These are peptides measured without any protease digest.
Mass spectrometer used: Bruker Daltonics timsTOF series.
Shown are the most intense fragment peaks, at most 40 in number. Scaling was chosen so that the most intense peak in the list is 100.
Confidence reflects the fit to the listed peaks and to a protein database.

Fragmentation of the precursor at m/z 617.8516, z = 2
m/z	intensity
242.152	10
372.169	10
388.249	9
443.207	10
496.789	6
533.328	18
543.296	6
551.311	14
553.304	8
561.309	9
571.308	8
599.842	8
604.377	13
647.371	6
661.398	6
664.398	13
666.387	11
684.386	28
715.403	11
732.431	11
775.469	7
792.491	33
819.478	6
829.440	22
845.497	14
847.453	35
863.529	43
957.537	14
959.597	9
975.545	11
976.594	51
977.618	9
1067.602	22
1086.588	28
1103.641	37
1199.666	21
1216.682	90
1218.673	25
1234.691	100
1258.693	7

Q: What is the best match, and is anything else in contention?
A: EEIAKLYKQL [almost certain]

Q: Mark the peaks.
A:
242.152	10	y2-H2O
372.169	10	b3
388.249	9	y3
443.207	10	b4
496.789	6	?
533.328	18	?
543.296	6	b9-H2O^2
551.311	14	y4
553.304	8	b5-H2O
561.309	9	?
571.308	8	b5
599.842	8	?
604.377	13	?
647.371	6	y5-NH3
661.398	6	?
664.398	13	y5
666.387	11	b6-H2O
684.386	28	b6
715.403	11	?
732.431	11	?
775.469	7	y6-NH3
792.491	33	y6
819.478	6	?
829.440	22	b7-H2O
845.497	14	?
847.453	35	b7
863.529	43	y7
957.537	14	b8-H2O
959.597	9	y8-NH3
975.545	11	b8
976.594	51	y8
977.618	9	?
1067.602	22	?
1086.588	28	b9-NH3
1103.641	37	?
1199.666	21	?
1216.682	90	?
1218.673	25	?
1234.691	100	precursor
1258.693	7	?

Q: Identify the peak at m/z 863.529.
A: The ion at m/z 863.529 is y7, corresponding to the last 7 residues (AKLYKQL), charge 1+.

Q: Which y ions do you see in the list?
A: y3, y4, y5, y6, y7 and y8.

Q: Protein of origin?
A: Kinesin-1 heavy chain (KIF5B, P33176), residues 423 to 432.

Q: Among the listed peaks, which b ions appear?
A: b3, b4, b5, b6, b7 and b8.